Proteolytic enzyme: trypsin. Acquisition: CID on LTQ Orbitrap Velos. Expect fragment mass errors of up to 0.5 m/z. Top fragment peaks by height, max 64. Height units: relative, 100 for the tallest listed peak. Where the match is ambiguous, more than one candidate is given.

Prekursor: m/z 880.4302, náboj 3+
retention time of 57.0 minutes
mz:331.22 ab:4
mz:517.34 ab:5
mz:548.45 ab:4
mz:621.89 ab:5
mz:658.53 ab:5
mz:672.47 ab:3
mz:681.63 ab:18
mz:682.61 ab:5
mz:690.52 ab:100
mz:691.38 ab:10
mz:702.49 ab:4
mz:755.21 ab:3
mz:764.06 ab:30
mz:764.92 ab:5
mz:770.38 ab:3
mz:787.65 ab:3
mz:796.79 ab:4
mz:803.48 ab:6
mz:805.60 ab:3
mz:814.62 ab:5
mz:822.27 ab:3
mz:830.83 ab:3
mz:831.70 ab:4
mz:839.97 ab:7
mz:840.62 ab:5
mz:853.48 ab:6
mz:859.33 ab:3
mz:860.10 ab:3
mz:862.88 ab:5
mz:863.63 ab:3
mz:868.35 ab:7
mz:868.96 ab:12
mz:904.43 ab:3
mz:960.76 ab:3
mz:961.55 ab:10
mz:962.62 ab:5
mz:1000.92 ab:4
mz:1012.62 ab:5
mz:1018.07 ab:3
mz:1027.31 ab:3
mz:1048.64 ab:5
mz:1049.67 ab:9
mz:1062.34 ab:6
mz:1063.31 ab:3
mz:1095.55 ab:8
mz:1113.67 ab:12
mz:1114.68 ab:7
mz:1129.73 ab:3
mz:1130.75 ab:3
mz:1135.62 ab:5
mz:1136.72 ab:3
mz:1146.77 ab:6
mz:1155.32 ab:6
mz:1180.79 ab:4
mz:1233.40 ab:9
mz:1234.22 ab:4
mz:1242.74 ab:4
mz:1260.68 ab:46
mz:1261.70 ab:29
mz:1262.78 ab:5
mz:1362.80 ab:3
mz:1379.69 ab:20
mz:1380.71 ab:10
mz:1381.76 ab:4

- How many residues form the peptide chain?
  Length: 25 residues.

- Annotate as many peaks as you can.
  331.22 is y3 +GVR; 517.34 is y4 +W; 702.49 is y6 +NA; 803.48 is y7 +T; 904.43 is y8 +T; 961.55 is y9 +G; 1048.64 is y10 +S; 1135.62 is y11 +S; 1379.69 is y13 +PM(ox); 690.52 is y13²⁺; 764.06 is y14²⁺ +F; 814.62 is y15²⁺ +T; 770.38 is b8; 1012.62 is b10 +EL; 1113.67 is b11 +T; 1260.68 is b12 +F; 839.97 is b16²⁺; 1233.40 is b24²⁺; 681.63 is y13-H2O²⁺; 1242.74 is b12-H2O; 962.62 is y9+i; 1114.68 is b11+i; 1136.72 is y11+i; 1261.70 is b12+i; 1380.71 is y13+i

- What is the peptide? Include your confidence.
  LGALKGDDELTFPM(ox)SSGTTNAWGVR
P(correct): 99%

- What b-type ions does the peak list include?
  b8, b10, b11, b12, b16 and b24.